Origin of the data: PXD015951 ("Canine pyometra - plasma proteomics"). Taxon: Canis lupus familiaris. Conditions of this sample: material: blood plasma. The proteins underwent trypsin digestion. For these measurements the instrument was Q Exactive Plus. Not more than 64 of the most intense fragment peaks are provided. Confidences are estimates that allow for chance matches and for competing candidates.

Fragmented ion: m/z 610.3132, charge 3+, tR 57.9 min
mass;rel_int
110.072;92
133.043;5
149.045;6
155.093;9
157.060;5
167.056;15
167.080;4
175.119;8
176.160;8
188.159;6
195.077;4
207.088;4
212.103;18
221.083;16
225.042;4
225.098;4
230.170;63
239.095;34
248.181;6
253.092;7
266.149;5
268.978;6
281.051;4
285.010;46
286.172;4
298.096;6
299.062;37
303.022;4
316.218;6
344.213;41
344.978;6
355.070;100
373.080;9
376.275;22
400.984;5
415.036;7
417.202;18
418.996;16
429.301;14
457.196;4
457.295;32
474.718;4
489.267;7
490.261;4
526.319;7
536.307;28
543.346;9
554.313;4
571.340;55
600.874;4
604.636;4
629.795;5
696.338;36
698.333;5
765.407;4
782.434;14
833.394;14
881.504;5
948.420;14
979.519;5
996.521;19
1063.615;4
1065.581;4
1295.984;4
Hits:
1. [TMT6plex]-NINPNVDHC[Carbamidomethyl]C[Carbamidomethyl]K[TMT6plex]	confident
Modifications: a TMT 6/10/11-plex tag on the N-terminus, carbamidomethylation on C9, carbamidomethylation on C10 and a TMT 6/10/11-plex tag on K11 | Precursor error: +2.8 ppm | Backbone bonds with an ion: 9 of 10 | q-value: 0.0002 | Protein match: Afamin (AFM, A0A8C0NVT8) | Neutral mass: 1827.918 Da | Order not shown by the fragments: P4-N5
Matched peaks: {"110.072": "imm. H", "230.170": "intact tag", "571.340": "b3", "344.213": "b1", "696.338": "y3", "457.295": "b2", "536.307": "y2", "376.275": "y1", "996.521": "b7", "212.103": "internal NP", "417.202": "y4++", "782.434": "b5", "833.394": "y4", "948.420": "y5", "429.301": "a2", "543.346": "a3", "253.092": "internal DH", "316.218": "a1", "298.096": "internal HC[Carbamidomethyl]", "133.043": "imm. C(cam)", "629.795": "y8++", "881.504": "b6", "604.636": "parent-NH3+++", "554.313": "b3-NH3", "225.098": "internal DH-CO", "474.718": "y5++", "765.407": "b5-NH3"}